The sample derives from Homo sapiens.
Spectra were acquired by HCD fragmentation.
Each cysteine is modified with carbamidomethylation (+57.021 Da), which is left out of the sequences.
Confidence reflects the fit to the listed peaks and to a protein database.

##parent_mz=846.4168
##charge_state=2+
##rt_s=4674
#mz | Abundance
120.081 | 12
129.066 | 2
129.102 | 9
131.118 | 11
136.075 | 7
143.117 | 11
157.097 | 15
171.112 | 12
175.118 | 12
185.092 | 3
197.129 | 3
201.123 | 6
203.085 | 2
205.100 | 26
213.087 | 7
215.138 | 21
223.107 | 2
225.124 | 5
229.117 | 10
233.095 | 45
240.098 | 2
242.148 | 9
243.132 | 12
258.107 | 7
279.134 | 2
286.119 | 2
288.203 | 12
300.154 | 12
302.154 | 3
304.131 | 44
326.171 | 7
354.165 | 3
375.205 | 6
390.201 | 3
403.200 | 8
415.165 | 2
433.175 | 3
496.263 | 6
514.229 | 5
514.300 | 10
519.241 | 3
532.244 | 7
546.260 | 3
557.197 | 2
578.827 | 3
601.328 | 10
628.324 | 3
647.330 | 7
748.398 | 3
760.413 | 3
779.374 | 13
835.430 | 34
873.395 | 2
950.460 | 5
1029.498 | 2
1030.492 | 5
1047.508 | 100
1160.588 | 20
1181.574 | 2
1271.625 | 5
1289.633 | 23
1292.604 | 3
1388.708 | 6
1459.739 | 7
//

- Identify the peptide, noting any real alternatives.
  {"TMAVELPDSFSPELR": "firm"}

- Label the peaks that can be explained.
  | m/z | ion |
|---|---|
| 1047.508 | y9 |
| 233.095 | b2 |
| 304.131 | b3 |
| 835.430 | y7 |
| 205.100 | a2 |
| 1289.633 | y11 |
| 215.138 | internal EL-CO |
| 1160.588 | y10 |
| 157.097 | internal SP-CO |
| 175.118 | y1 |
| 288.203 | y2 |
| 171.112 | internal AV |
| 243.132 | internal EL |
| 120.081 | imm. F |
| 300.154 | internal AVE |
| 143.117 | internal AV-CO |
| 601.328 | y5 |
| 514.300 | y4 |
| 229.117 | internal VE |
| 403.200 | b4 |
| 326.171 | internal LPD |
| 1459.739 | y13 |
| 213.087 | internal PD |
| 532.244 | b5 |
| 1388.708 | y12 |
| 375.205 | a4 |
| 201.123 | internal VE-CO |
| 225.124 | internal EL-H2O |
| 950.460 | y8 |
| 1030.492 | y9-NH3 |
| 514.229 | b5-H2O |
| 1271.625 | y11-H2O |
| 185.092 | internal SP |
| 302.154 | internal MAV |
| 748.398 | y6 |
| 286.119 | b3-H2O |
| 203.085 | internal MA |
| 1029.498 | y9-H2O |

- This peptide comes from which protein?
  Beta-adrenergic receptor kinase 1 (GRK2, P25098), residues 408 to 422.